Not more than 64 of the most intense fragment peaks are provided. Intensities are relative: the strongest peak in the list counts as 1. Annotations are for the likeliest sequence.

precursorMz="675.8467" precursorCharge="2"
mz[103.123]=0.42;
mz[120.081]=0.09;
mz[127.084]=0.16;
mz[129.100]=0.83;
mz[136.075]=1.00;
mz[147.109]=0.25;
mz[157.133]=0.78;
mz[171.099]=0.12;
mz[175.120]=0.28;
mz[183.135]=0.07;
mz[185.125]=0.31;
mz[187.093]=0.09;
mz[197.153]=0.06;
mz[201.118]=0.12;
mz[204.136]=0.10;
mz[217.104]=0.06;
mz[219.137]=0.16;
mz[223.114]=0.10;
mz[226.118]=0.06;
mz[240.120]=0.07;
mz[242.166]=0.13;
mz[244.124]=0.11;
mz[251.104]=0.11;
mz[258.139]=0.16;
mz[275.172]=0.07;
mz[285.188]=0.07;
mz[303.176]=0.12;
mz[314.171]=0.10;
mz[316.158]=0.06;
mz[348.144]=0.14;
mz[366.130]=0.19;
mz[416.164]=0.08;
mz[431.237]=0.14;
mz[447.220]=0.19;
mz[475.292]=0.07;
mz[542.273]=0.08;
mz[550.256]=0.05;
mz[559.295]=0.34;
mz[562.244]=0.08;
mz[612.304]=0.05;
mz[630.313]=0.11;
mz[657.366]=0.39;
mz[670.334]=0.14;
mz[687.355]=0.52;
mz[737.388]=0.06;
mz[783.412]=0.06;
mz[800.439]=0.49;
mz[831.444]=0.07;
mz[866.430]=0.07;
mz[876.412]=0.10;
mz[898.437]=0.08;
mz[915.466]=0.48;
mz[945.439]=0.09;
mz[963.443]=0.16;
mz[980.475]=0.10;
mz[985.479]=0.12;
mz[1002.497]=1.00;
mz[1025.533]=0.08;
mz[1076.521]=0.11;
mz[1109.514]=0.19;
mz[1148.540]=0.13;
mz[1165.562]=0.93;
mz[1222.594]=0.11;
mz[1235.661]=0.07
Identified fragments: y2 = 275.172 | y4 = 475.292 | y6 = 737.388 | y7 = 866.430 | y8 = 980.475 | y9 = 1109.514 | y10 = 1222.594 | b7 = 876.412 | b8 = 963.443 | b9 = 1076.521 | b8-H2O = 945.439 | F immonium = 120.081
Leading candidate: KLENEFDSIQK
Reliability: 90%
Runners-up: none in contention
Mods: none
Molecular formula: C59H95N15O21
Precursor error: -2.8 ppm
Cleavages seen: 8 of 10
Order not shown by the fragments: F6-D7, Q10-K11

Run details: The protease here was trypsin.